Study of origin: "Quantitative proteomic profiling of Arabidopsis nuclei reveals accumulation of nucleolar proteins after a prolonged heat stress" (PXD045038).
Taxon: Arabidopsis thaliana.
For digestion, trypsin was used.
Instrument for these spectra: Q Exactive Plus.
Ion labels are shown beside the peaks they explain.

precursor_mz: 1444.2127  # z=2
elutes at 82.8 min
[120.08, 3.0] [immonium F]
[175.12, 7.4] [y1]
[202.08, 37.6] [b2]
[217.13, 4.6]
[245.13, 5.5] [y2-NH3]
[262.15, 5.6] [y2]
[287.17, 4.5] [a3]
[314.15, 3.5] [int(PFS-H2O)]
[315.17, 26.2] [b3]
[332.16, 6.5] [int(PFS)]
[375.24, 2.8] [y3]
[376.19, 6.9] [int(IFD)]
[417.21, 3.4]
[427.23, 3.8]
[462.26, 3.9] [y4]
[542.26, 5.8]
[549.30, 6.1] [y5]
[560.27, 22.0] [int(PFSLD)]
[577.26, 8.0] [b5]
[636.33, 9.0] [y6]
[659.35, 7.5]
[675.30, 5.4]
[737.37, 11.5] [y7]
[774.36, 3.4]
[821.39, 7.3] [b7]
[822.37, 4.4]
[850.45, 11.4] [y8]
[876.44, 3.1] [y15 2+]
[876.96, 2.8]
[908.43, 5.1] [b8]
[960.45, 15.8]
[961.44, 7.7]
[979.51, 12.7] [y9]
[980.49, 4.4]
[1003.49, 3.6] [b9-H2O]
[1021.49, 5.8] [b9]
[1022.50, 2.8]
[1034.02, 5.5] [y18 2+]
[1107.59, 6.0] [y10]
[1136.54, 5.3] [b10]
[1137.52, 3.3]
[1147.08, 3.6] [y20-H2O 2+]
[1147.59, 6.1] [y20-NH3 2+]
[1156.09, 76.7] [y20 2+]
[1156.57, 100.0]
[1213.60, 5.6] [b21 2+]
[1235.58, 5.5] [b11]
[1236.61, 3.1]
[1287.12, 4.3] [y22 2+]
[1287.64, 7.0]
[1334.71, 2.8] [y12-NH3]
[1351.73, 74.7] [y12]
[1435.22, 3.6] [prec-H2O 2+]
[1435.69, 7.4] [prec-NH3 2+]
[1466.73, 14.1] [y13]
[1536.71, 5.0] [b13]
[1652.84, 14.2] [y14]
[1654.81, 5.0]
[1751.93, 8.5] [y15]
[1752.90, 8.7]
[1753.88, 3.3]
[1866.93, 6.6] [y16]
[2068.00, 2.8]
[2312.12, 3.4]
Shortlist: {"SNIFDPFSLDVWDPFKELTSSSLSR": "high, 99%"}
PTMs: none
Formula: C132H195N31O42
Precursor mass error: +1.1 ppm
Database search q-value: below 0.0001